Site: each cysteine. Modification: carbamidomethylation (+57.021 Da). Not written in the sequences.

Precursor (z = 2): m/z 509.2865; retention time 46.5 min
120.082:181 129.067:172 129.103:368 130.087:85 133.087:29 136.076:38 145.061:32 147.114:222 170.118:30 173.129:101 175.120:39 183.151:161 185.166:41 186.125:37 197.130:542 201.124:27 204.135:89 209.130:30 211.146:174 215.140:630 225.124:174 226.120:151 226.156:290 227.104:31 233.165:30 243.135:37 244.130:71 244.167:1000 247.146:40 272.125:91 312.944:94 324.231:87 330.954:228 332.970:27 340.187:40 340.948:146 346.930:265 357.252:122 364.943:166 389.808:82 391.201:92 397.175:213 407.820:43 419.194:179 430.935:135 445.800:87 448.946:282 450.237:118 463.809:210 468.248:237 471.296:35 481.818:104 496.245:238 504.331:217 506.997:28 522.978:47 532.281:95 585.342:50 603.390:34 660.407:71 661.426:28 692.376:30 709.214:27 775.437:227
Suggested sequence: EIN[Deamidated]GVFIPK [99%]
Mods: deamidation on N3
Measured neutral mass: 1016.558 Da
Order not shown by the fragments: E1-I2, V5-F6
Fragment assignments: F immonium = 120.08 | y1-18 = 129.10 | y1-17 = 130.09 | y1 = 147.11 | a2 = 215.14 | b2-18 = 225.12 | y2-18 = 226.16 | b2 = 243.14 | y2 = 244.17 | internal-N[Deamidated]GV = 272.13 | y3 = 357.25 | b4-18 = 397.18 | internal-N[Deamidated]GVF = 419.19 | b5-18 = 496.25 | y5 = 603.39 | y6 = 660.41 | y7 = 775.44

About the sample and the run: The analysed material came from Homo sapiens. The spectra were recorded with HCD fragmentation.